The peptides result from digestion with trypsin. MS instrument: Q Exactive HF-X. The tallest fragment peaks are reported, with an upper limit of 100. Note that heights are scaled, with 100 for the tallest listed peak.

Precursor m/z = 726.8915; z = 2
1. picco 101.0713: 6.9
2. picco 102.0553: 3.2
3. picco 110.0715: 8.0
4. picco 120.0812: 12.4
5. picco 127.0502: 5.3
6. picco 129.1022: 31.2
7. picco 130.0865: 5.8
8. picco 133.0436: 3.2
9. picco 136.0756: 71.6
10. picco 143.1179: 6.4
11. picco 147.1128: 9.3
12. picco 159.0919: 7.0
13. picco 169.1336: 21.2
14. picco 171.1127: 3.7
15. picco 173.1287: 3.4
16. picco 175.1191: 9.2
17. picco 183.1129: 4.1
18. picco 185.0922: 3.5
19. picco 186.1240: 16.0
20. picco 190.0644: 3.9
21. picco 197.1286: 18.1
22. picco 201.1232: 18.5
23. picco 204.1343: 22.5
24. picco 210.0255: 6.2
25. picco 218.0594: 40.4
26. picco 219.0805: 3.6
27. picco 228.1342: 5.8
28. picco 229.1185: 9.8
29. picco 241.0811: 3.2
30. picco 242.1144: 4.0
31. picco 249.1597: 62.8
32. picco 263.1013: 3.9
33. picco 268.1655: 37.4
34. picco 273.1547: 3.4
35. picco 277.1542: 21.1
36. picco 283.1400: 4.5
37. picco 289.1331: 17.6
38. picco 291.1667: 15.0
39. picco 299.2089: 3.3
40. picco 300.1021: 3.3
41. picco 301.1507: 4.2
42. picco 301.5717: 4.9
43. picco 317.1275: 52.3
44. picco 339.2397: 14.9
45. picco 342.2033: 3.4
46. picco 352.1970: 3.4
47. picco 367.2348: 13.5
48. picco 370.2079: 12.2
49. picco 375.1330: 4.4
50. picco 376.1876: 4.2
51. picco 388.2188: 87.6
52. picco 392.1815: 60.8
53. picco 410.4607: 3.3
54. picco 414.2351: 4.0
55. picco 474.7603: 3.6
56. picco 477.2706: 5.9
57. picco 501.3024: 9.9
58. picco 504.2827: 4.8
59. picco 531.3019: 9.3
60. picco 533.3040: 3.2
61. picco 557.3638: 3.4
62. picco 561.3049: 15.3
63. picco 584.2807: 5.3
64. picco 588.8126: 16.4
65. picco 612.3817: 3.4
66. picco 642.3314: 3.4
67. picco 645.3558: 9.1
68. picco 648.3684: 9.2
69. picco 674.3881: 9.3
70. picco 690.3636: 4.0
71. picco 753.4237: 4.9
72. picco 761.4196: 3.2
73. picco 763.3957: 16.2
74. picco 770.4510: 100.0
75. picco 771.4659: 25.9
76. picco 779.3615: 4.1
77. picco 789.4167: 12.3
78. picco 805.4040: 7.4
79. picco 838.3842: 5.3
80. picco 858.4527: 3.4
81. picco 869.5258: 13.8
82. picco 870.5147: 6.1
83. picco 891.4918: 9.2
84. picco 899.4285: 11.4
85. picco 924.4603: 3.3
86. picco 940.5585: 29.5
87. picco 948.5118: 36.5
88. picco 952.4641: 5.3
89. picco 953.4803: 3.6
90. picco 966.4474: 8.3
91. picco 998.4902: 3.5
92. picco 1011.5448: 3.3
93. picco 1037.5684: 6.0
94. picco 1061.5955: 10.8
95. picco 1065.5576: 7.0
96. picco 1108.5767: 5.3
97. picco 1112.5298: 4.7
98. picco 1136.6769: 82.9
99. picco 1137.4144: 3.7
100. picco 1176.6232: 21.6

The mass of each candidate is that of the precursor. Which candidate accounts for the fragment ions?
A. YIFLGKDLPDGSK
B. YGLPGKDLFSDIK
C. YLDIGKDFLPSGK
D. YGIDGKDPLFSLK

C fits best.

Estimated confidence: very high, 99%
Assigned peaks: 147.11 [y1 +K], 204.13 [y2 +G], 291.17 [y3 +S], 388.22 [y4 +P], 501.30 [y5 +L], 648.37 [y6 +F], 763.40 [y7 +D], 891.49 [y8 +K], 948.51 [y9 +G], 474.76 [y9^2], 1061.60 [y10 +I], 531.30 [y10^2], 1176.62 [y11 +D], 588.81 [y11^2], 645.36 [y12^2 +L], 277.15 [b2 +YL], 392.18 [b3 +D], 805.40 [b7], 1065.56 [b9 +FL], 129.10 [y1-H2O], 130.09 [y1-NH3], 186.12 [y2-H2O], 273.15 [y3-H2O], 370.21 [y4-H2O], 249.16 [a2], 1037.57 [a9], 143.12 [internal IG-CO], 171.11 [internal IG], 185.09 [internal PS], 201.12 [internal LD-CO], 229.12 [internal LD], 242.11 [internal PSG], 263.10 [internal DF], 299.21 [internal IGK], 301.15 [internal GKD], 342.20 [internal LDI], 376.19 [internal DFL], 414.24 [internal DIGK], 504.28 [internal KDFL], 120.08 [immonium F], 136.08 [immonium Y]